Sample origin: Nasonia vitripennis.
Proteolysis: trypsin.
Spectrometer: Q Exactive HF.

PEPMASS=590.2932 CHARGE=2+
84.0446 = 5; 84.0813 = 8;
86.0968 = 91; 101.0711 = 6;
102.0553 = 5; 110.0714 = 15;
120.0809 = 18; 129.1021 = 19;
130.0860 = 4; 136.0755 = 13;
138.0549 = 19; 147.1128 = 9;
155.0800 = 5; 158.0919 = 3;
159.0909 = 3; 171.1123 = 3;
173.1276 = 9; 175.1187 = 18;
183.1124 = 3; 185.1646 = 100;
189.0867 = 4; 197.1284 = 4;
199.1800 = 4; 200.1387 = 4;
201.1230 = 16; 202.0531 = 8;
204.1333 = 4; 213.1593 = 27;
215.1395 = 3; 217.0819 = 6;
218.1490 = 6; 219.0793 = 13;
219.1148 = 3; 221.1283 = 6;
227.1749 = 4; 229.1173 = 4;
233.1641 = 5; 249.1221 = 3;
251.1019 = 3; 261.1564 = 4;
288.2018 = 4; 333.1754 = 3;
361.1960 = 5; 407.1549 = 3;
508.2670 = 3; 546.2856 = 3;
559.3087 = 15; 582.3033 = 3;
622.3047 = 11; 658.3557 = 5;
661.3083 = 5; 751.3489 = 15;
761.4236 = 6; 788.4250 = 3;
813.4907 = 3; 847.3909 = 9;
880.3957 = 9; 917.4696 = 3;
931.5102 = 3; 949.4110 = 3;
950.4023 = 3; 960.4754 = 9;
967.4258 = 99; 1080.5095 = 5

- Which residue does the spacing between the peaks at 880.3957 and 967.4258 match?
  The difference is 87.0301, which corresponds to serine (S), residue mass 87.0320.

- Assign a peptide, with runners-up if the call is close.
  {"VISEENFWR": 0.99}

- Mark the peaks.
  [(185.1646, "a2"), (967.4258, "y7"), (86.0968, "imm(L/I)"), (213.1593, "b2"), (120.0809, "imm(F)"), (175.1187, "y1"), (201.1230, "internal IS"), (751.3489, "y5"), (622.3047, "y4"), (880.3957, "y6"), (173.1276, "internal IS-CO"), (217.0819, "internal SE"), (1080.5095, "y8"), (102.0553, "imm(E)"), (361.1960, "y2"), (84.0446, "imm(E-H2O)"), (189.0867, "internal SE-CO"), (508.2670, "y3"), (183.1124, "internal IS-H2O"), (949.4110, "y7-H2O"), (159.0909, "imm(W)"), (950.4023, "y7-NH3"), (158.0919, "y1-NH3")]

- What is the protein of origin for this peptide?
  BSD domain-containing protein (100121657, A0A7M7Q613), residues 299 to 307.

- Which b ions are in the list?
  b2.